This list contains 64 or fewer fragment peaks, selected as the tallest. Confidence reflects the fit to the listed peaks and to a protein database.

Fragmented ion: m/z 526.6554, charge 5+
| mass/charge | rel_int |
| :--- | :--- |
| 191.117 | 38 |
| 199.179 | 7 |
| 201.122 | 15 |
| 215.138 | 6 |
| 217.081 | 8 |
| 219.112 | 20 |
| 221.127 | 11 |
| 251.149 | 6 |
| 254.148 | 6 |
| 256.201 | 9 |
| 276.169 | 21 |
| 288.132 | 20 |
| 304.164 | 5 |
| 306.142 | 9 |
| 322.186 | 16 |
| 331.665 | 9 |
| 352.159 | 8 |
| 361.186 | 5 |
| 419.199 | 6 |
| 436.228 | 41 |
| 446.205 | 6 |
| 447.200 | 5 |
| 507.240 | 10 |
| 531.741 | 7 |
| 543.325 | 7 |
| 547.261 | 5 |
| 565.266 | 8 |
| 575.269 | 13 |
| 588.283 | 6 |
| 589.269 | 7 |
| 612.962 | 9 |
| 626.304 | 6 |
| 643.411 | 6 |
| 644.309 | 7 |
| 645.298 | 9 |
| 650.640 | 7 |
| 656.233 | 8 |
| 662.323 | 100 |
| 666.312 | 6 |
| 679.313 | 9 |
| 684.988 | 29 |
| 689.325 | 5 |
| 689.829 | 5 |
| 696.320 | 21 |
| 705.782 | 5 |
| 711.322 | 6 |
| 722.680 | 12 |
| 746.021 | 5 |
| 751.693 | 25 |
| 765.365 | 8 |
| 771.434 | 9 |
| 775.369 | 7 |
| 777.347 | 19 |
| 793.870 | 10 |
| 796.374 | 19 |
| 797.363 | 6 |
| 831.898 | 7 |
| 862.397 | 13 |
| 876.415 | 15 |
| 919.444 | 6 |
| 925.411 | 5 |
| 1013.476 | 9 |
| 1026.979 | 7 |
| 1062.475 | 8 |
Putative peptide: GTFASLSELH[+57.0215]C[+57.0215]DKLHVDPENFR
Reliability: 0.50
Other possibilities: GTFASLSELHC[+57.0215]D[+57.0215]KLHVDPENFR (0.15); GTFASLSELHC[+57.0215]DK[+57.0215]LHVDPENFR (0.10)
The peaks do not settle the modification site.
Neutral mass: 2628.241 Da
Identified fragments for the first candidate:
662.323  y5+
436.228  y3+
191.117  int FA-CO
684.988  y16+++
751.693  y18+++
288.132  b3-H2O+
219.112  int FA
777.347  y6+
322.186  y2+
876.415  y7+
201.122  int SL
575.269  y13+++
862.397  y13++
722.680  y17+++
507.240  y8++
612.962  y14+++
306.142  b3+
645.298  y5-NH3+
1013.476  y8+
331.665  y5++
765.365  y12++
217.081  int SE
352.159  int HVD
565.266  y4+
775.369  y19+++
1026.979  y16++
644.309  y5-H2O+
251.149  int LH
446.205  b5-H2O+
419.199  y3-NH3+
547.261  y4-H2O+

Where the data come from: Recorded for this sample: material: lung. The proteins had been digested by trypsin. The technique used to fragment the peptides was HCD.